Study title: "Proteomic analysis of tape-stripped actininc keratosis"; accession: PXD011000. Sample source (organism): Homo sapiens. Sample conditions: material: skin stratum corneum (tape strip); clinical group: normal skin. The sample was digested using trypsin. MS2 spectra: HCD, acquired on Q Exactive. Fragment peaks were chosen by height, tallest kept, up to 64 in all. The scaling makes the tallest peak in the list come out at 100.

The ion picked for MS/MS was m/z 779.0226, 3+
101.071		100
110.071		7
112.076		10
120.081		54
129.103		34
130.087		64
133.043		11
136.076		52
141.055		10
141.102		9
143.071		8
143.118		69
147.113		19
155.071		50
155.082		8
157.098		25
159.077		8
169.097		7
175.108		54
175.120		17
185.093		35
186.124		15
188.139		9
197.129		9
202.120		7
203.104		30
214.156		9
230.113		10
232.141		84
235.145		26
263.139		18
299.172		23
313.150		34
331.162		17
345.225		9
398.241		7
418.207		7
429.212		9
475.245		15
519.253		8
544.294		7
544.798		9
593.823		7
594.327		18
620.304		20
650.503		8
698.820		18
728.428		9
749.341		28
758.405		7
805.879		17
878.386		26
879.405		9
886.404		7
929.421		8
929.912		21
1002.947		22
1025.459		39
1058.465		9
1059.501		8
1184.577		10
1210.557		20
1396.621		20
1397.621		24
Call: TTQFSC[Carbamidomethyl]TLGEK[Carbamidomethyl]FEETTADGR (0.45); TTQFSC[Carbamidomethyl]TLGE[Carbamidomethyl]KFEETTADGR (0.40)
Protein match: Fatty acid-binding protein 5 (FABP5, Q01469); Position in protein: 62-81
Peak identities for the leading candidate: 101.07 -> immonium Q, 120.08 -> immonium F, 133.04 -> immonium C(cam), 175.11 -> a2+, 175.12 -> y1+, 185.09 -> b2-H2O+, 202.12 -> int. TQ-CO, 203.10 -> b2+, 230.11 -> int. TQ, 232.14 -> y2+, 313.15 -> b3-H2O+, 331.16 -> b3+, 418.21 -> y4+, 519.25 -> y5+, 620.30 -> y6+, 698.82 -> y12++, 749.34 -> y7+, 805.88 -> y14++, 878.39 -> y8+, 929.42 -> y16++, 1002.95 -> y17++, 1025.46 -> y9+, 1058.47 -> y18-NH3++, 1210.56 -> y10+, 1396.62 -> y12+, 1397.62 -> y12+ M+1